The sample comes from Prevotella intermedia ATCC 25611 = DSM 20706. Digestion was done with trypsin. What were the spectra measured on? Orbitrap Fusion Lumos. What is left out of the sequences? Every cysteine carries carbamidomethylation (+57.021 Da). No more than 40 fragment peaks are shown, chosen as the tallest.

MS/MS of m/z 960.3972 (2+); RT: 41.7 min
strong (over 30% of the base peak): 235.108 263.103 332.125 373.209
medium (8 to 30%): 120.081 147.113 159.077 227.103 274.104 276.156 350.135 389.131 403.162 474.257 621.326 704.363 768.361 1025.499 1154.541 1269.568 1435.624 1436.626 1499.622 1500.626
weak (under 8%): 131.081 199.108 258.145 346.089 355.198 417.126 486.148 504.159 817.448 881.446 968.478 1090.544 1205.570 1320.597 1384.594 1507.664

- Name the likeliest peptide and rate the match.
  DFSADDDEGSLM[+15.9949]FTPEK - confident

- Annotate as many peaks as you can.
  - 120.08: imm. F
- 131.08: int SA-CO
- 147.11: y1
- 159.08: int SA
- 199.11: int TP
- 227.10: int PE
- 235.11: a2
- 258.15: y2-H2O
- 263.10: b2
- 274.10: int SAD
- 276.16: y2
- 332.13: b3-H2O
- 346.09: int DDD
- 350.14: b3
- 355.20: y3-H2O
- 373.21: y3
- 389.13: int SADD
- 403.16: b4-H2O
- 417.13: int ADDD
- 474.26: y4
- 621.33: y5
- 704.36: y6-CH4SO
- 768.36: y6
- 817.45: y7-CH4SO
- 881.45: y7
- 968.48: y8
- 1025.50: y9
- 1090.54: y10-CH4SO
- 1154.54: y10
- 1205.57: y11-CH4SO
- 1269.57: y11
- 1320.60: y12-CH4SO
- 1384.59: y12
- 1435.62: y13-CH4SO
- 1436.63: y13-CH4SO isotope
- 1499.62: y13
- 1500.63: y13 isotope

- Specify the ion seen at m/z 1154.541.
  m/z 1154.541 corresponds to y10, i.e. the last 10 residues (EGSLMFTPEK), charge 1+.

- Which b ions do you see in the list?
  b2 and b3.

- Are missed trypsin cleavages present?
  There are none.